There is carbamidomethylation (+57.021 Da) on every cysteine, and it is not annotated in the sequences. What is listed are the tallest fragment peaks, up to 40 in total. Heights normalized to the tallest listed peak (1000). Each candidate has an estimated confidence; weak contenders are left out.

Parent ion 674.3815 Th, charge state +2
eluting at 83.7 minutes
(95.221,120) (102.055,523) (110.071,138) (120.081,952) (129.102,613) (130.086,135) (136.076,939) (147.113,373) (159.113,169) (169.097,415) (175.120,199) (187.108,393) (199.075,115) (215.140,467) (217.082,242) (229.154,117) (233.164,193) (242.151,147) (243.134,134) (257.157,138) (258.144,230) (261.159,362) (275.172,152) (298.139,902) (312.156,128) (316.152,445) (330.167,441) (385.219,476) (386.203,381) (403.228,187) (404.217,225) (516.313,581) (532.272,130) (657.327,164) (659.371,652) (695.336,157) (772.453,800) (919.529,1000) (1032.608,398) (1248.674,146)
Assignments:
102.055	immonium E
129.102	y1-H2O
130.086	y1-NH3
147.113	y1
159.113	a2
169.097	b2-H2O
187.108	b2
298.139	b3-H2O
312.156	internal-ELS-H2O
316.152	b3
330.167	internal-ELS
919.529	y8
1032.608	y9
Plausible peptides:
1. SVEIKAMLELSK, highly likely
Molecular formula: C59H106N14O19S
Explained intensity: 41%
Bond coverage: 4 of 11
Order taken from the database: S1-V2, K5-S11

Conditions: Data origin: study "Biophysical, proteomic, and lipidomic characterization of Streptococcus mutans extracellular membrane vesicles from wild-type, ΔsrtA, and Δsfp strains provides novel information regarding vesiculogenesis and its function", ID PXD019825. Species of origin: Streptococcus mutans serotype C. Sample details: material: cytoplasmic membrane; medium: Terleckyj defined medium; genotype: srtA deletion. Proteins were digested with trypsin. The instrument was Q Exactive HF.